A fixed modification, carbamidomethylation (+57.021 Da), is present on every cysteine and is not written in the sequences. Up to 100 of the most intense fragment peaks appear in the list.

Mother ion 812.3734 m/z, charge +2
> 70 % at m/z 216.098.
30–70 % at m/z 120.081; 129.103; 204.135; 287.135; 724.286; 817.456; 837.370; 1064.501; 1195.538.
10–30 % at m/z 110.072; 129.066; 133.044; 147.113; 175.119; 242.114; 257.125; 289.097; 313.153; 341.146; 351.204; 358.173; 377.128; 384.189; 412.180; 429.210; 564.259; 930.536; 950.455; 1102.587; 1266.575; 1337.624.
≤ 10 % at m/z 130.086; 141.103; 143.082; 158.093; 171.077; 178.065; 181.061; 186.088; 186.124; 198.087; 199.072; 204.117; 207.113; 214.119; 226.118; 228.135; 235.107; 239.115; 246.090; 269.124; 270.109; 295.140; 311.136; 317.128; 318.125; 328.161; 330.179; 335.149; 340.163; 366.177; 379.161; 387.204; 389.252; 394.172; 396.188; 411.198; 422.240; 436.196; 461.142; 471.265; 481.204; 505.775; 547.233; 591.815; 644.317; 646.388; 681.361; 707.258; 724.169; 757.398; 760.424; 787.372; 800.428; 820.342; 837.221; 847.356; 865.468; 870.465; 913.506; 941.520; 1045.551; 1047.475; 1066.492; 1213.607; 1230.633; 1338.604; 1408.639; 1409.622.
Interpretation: TNAAAMNIICQTCR
Certainty: near certain
Modifications: only the fixed ones | Molecular formula: C63H110N22O22S3 | Calculated mass: 1622.7327 Da | Error: -0.3 ppm | Explained intensity: 57% | Bond coverage: 12 of 13 | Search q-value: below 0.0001 | From protein: DUF1909-domain-containing protein (NCU02602, Q7SG18) | Precursor neutral mass: 1622.732 Da | Residues whose order the peaks leave open: T1-N2
Peak annotations: {"216.098": "b2", "837.370": "y6", "287.135": "b3", "1064.501": "y8", "724.286": "y5", "1195.538": "y9", "1266.575": "y10", "175.119": "y1", "950.455": "y7", "358.173": "b4", "1337.624": "y11", "289.097": "CQ internal", "564.259": "y4", "133.044": "immonium C(cam)", "341.146": "b4-NH3", "429.210": "b5", "412.180": "b5-NH3", "257.125": "NAA internal", "436.196": "y3", "335.149": "y2", "269.124": "b3-H2O", "143.082": "AA internal", "214.119": "AAA internal", "158.093": "y1-NH3", "411.198": "b5-H2O", "186.088": "NA internal", "707.258": "y5-NH3", "340.163": "b4-H2O", "198.087": "b2-H2O", "270.109": "b3-NH3", "246.090": "MN internal", "1408.639": "y12", "317.128": "AMN internal", "330.179": "a4", "328.161": "NAAA internal", "820.342": "y6-NH3", "199.072": "b2-NH3", "547.233": "y4-NH3", "228.135": "NI internal", "318.125": "y2-NH3", "387.204": "IIC internal", "1047.475": "y8-NH3", "787.372": "b8"}

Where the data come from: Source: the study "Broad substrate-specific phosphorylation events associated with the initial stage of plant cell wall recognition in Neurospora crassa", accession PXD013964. Sample species: Neurospora crassa. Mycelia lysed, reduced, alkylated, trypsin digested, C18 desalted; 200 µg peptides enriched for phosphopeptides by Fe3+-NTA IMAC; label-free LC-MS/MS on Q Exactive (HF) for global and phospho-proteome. Sample details: strain: FGSC 2489; genotype: wild type; medium: Vogel's salts, pre-grown on 2% sucrose; treatment: D-galacturonic acid + L-rhamnose; dose: 1 mM each; time: 2 minute. The enzyme used for digestion was trypsin.